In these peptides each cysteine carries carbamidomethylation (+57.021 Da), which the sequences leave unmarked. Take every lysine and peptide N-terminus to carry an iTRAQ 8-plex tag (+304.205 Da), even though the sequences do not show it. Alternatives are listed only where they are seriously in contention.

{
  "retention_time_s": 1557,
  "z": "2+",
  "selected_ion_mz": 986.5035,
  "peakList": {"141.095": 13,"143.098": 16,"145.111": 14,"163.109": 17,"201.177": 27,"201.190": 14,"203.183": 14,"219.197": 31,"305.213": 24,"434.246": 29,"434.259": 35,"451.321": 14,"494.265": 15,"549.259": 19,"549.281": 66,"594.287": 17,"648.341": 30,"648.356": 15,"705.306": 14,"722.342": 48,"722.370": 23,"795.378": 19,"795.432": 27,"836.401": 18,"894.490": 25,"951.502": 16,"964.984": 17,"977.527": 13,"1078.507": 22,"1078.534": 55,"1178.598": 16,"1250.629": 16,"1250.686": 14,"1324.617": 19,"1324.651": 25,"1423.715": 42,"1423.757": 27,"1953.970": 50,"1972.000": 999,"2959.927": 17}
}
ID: EDVFVGAIDQGTSSSR
Reliability: confident
Modified residues: only the fixed ones | Elemental formula: C76[13C]7H134N23[15N]O31 | Mass error: +3.7 ppm | Taxon: Arachis hypogaea | Order not shown by the fragments: A7-D9, G11-R16
Matched peaks: 305.213 = whole tag | 434.259 = b1 | 549.281 = b2 | 594.287 = y6 | 648.356 = b3 | 705.306 = y7-NH3 | 722.342 = y7 | 795.432 = b4 | 894.490 = b5 | 951.502 = b6 | 1078.507 = y11 | 1324.651 = y13 | 1423.715 = y14 | 1972.000 = parent

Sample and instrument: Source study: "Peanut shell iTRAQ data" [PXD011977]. The origin of the sample is Arachis hypogaea. Conditions of this sample: run type: fraction series; material: shell; extract: high-pH reversed-phase peptide fraction; itraq channels: mixed treatment conditions. Enzymatic digestion was performed using trypsin. Instrument = TripleTOF 5600.